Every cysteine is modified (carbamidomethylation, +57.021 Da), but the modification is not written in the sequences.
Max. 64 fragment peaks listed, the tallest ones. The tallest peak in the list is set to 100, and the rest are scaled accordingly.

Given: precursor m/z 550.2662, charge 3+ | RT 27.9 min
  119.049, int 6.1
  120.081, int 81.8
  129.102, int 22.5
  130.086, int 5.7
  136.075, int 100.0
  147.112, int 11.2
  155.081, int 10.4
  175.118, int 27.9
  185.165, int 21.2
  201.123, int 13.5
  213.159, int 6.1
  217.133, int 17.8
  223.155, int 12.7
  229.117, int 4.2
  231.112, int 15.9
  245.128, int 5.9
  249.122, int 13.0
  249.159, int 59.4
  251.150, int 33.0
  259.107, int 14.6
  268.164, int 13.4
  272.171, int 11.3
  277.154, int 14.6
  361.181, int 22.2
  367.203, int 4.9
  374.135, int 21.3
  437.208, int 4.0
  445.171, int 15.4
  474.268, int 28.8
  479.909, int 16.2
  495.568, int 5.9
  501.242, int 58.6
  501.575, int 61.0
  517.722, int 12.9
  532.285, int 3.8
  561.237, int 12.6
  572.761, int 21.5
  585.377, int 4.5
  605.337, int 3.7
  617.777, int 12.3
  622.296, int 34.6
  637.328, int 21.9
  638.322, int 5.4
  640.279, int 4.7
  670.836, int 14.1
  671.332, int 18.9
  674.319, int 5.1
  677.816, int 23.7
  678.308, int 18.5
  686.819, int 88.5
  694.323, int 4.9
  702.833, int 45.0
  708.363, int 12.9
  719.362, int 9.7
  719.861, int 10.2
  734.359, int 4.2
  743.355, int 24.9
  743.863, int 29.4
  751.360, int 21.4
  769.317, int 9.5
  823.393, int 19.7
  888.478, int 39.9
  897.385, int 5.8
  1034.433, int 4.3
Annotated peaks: y1+ +K (147.112), y5+ (640.279), y6+ +E (769.317), y7+ +Q (897.385), y8+ +H (1034.433), y8++ (517.722), y9++ +S (561.237), y10++ +L (617.777), y11++ +L (674.319), y12++ +G (702.833), y13++ +P (751.360), y13+++ (501.242), b2+ +FP (245.128), b11++ (622.296), y1-H2O+ (129.102), y1-NH3+ (130.086), y12-CH4SO++ (670.836), y12-NH3++ (694.323), y13-CH4SO++ (719.362), a2+ (217.133), int(PGL) (268.164), int(PGLLSH) (605.337), Imm-F (120.081), y13+++ isotope (501.575), y12-CH4SO++ isotope (671.332), y13-CH4SO++ isotope (719.861)
Best candidate: FPGLLSHQESM[Oxidation]MQK
Confidence: tentative
Competing matches: FPGLLSHQESMM[Oxidation]QK (tentative)
The peaks do not settle the modification site.
Precursor neutral mass: 1647.777 Da

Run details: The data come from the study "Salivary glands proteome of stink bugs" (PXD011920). Salivary glands of four mature females per species dissected, sonicated in extraction buffer, centrifuged; reduced, alkylated, 2D Clean-Up Kit, in-solution trypsin digestion; nanoLC-ESI Q Exactive Plus, positive mode. Conditions of this sample: material: salivary glands (mature females); extract: soluble protein, trypsin digest. Digestion enzyme: trypsin. Instrument of acquisition: Q Exactive Plus.